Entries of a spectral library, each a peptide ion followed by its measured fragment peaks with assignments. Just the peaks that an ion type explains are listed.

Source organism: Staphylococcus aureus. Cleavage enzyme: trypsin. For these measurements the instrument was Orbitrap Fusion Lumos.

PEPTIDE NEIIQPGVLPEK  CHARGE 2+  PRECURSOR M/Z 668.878
<peaks>
129.1023:2 <y1-H2O>
147.1128:3 <y1>
216.0987:20 <a2>
226.0832:10 <b2-H2O>
227.1031:3 <int. PE>
242.1495:2 <int. IQ>
244.0939:56 <b2>
254.1512:7 <int. PGV>
329.1831:4 <a3>
340.1539:5 <b3-NH3>
355.2375:3 <int. IIQ>
357.1790:42 <b3>
367.2361:8 <int. PGVL>
373.2104:50 <y3>
425.2452:3 <y8-H2O^2>
470.2653:6 <b4>
486.2960:14 <y4>
642.3822:5 <y6>
739.4399:100 <y7>
849.4890:10 <y8-H2O>
850.4778:22 <y8-NH3>
867.5001:6 <y8>
980.5862:38 <y9>
1093.6659:22 <y10>
</peaks>
Estimated probability: 0.99

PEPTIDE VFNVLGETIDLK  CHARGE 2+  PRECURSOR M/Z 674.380
<peaks>
120.0807:18 <imm. F>
129.1020:3 <y1-H2O>
130.0861:1 <y1-NH3>
147.1127:4 <y1>
185.1650:1 <int. VL-CO>
186.1236:17 <int. NV-CO>
213.1596:2 <int. VL>
214.1186:8 <int. NV>
219.1491:41 <a2>
229.1183:1 <int. ID>
242.1868:2 <y2-H2O>
247.1441:27 <b2>
260.1968:15 <y2>
262.1187:20 <int. FN>
270.1087:2 <int. GET-H2O>
288.1190:4 <int. GET>
300.1556:2 <int. LGE>
327.2028:4 <int. NVL>
330.1660:4 <int. TID>
333.1929:3 <a3>
342.2039:1 <int. IDL>
344.1619:1 <b3-NH3>
357.2131:1 <y3-H2O>
361.1872:61 <b3>
375.2242:16 <y3>
399.2238:1 <int. VLGE>
401.2036:5 <int. LGET>
432.2612:12 <a4>
459.2103:1 <int. ETID>
460.2560:10 <b4>
474.2713:3 <int. FNVL>
488.3089:8 <y4>
556.3151:1 <b5-NH3>
571.3457:1 <y5-H2O>
573.3412:2 <b5>
589.3566:13 <y5>
700.3893:2 <y6-H2O>
718.3977:8 <y6>
757.4092:4 <y7-H2O>
775.4199:90 <y7>
870.4936:5 <y8-H2O>
888.5038:100 <y8>
987.5705:27 <y9>
1083.5953:2 <y10-H2O>
1084.5914:5 <y10-NH3>
1101.6136:54 <y10>
1231.6537:3 <y11-NH3>
1248.6809:7 <y11>
</peaks>
Estimated probability: 0.99

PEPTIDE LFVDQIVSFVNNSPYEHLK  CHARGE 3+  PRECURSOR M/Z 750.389
<peaks>
120.0803:56 <imm. F>
147.1123:5 <y1>
185.1643:4 <int. IV-CO>
187.1072:7 <int. VS>
207.1131:5 <int. SF-CO>
213.1608:4 <int. IV>
215.1027:12 <int. VD>
219.1490:11 <int. FV-CO>
229.0923:5 <int. NN>
233.1649:87 <a2>
235.1078:6 <int. SF>
244.0929:36 <int. DQ>
247.1445:6 <int. FV>
251.1510:5 <int. HL>
260.1969:6 <y2>
261.1599:55 <b2>
334.1758:6 <int. VSF>
343.1622:51 <int. VDQ>
357.1779:24 <int. DQI>
360.2303:4 <b3>
362.1718:6 <int. FVD>
397.2579:18 <y3>
428.2519:7 <int. QIVS>
456.2477:23 <int. VDQI>
475.2550:5 <b4>
490.2324:5 <int. FVDQ>
526.2995:8 <y4>
527.2263:6 <int. PYEH>
603.3189:13 <b5>
640.3140:9 <int. PYEHL>
672.3430:7 <y5-NH3>
689.3660:6 <y5>
709.3484:4 <y12-NH3^2>
716.4047:9 <b6>
758.8807:4 <y13-NH3^2>
786.4189:100 <y6>
855.4411:5 <y7-H2O>
873.4521:36 <y7>
879.4573:5 <y15-NH3^2>
884.4910:4 <b8-H2O>
970.4733:4 <y8-NH3>
987.4949:30 <y8>
1084.5184:12 <y9-NH3>
1101.5413:92 <y9>
1183.5833:6 <y10-NH3>
1200.6127:51 <y10>
1347.6721:37 <y11>
1416.6696:4 <y12-H2O>
1417.6940:18 <y12-NH3>
1434.7150:96 <y12>
1516.7633:14 <y13-NH3>
1533.7842:74 <y13>
</peaks>
Estimated probability: 0.99

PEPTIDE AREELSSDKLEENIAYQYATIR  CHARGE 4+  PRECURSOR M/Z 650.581
<peaks>
136.0748:46 <imm. Y>
175.1180:8 <y1>
215.1404:2 <int. TI>
235.1082:4 <b4-NH3^2>
243.1338:2 <int. EL>
259.0923:3 <int. EE>
271.1750:2 <y2-NH3>
288.2027:4 <y2>
292.1283:12 <int. YQ>
363.1642:2 <int. AYQ>
389.2501:12 <y3>
460.2874:36 <y4>
486.2286:10 <b4>
599.3128:21 <b5>
623.3505:86 <y5>
629.8135:8 <b11^2>
686.3431:12 <b6>
733.3967:14 <y6-H2O>
734.3727:18 <y6-NH3>
742.3591:3 <b13-H2O^2>
773.3742:7 <b7>
888.4058:29 <b8>
897.4418:5 <y7-NH3>
914.4720:100 <y7>
985.5107:31 <y8>
1016.5099:3 <b9>
1129.5931:4 <b10>
1369.6768:9 <b12-H2O>
1387.6699:31 <b12>
1484.6863:57 <b13-NH3>
1586.8085:26 <a14>
1597.7803:19 <b14-NH3>
1614.7993:44 <b14>
1668.8036:23 <b15-NH3>
1685.8328:35 <b15>
</peaks>
Estimated probability: 0.99